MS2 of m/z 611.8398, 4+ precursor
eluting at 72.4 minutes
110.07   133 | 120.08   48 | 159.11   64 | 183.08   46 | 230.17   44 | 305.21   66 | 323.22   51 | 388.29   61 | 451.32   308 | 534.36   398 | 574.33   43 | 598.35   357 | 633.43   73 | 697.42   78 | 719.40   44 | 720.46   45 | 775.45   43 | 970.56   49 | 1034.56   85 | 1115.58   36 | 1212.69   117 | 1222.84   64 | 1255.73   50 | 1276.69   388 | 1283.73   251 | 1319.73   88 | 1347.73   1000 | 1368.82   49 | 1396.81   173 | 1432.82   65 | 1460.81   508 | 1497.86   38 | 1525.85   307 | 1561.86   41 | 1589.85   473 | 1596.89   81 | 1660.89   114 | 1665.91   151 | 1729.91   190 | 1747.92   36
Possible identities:
1) (tmtpro)-TIRPM(ox)DIEAIEASVM(ox)K(tmtpro) (99%)
Modifications: a TMTpro tag on the N-terminus, oxidation on M5, oxidation on M15 and a TMTpro tag on K16
Theoretical neutral mass: 2443.3312 Da
Mass error: -0.4 ppm
Explained intensity: 85%
Protein match: Pyruvate dehydrogenase E1 component subunit beta, mitochondrial (Pdhb, P49432)
Protein positions: 270-285
Organism: Rattus norvegicus
Observed mass: 2443.330 Da
Residues whose order the peaks leave open: T1-D6
Annotated peaks:
intact tag	305.21
y1	451.32
y2-CH4SO	534.36
b7(2+)	574.33
y2	598.35
y3-CH4SO	633.43
y3	697.42
y4-CH4SO	720.46
b6-CH4SO	970.56
b6	1034.56
b8-CH4SO	1212.69
b8	1276.69
b9-CH4SO	1283.73
a9	1319.73
b9	1347.73
b10-CH4SO	1396.81
a10	1432.82
b10	1460.81
b11-CH4SO	1525.85
a11	1561.86
b11	1589.85
b12-CH4SO	1596.89
b12	1660.89
b13-H2O	1729.91
b13	1747.92

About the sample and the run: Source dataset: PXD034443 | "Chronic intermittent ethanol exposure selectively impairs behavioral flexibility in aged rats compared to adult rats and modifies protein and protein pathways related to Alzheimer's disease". The sample derives from Rattus norvegicus. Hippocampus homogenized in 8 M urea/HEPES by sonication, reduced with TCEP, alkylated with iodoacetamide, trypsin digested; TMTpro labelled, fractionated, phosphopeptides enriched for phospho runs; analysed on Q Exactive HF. Experimental condition: material: hippocampus; time: young adult (8 weeks old at start); tmt mix: ethanol gavage and water gavage rats; fraction: 24. The digest was prepared with trypsin. The instrument used was Q Exactive HF.